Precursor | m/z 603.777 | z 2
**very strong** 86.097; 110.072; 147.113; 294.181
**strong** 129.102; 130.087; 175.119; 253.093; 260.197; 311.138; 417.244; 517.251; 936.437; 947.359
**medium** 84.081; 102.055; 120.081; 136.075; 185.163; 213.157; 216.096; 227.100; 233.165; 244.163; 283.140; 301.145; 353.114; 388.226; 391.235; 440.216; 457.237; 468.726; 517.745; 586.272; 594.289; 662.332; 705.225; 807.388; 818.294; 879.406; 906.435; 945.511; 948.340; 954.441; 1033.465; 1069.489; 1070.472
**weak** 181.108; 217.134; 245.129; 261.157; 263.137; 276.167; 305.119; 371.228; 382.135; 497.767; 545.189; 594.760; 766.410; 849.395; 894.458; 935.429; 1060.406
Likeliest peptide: HDEYC[Carbamidomethyl]IEIK
Probability: 99%
Formula: C52H79N13O18S
Calculated monoisotopic mass: 1205.5387 Da
Explained intensity: 49%
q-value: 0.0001
Protein: C-type lectin domain-containing protein (PSYICH_LOCUS13351, A0A9P0D7W0)
Position in protein: 258-266
Species: Psylliodes chrysocephalus
Annotated peaks: imm K-NH3 84.081, imm L/I 86.097, imm E 102.055, imm H 110.072, y1-H2O 129.102, y1-NH3 130.087, imm Y 136.075, y1 147.113, b2 253.093, y2 260.197, b5++ 353.114, y3-H2O 371.228, b3 382.135, y7-H2O++ 468.726, b4 545.189, precursor-H2O++ 594.760, b5 705.225, y7-H2O 936.437, b7 947.359, y7 954.441, y8 1069.489

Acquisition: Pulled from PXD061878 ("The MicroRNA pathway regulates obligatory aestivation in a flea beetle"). The sample was taken from Psylliodes chrysocephalus. Sample details: material: whole body, adult females (pool of 4). The proteins had been digested by trypsin. Run on Q Exactive, fragmented with HCD.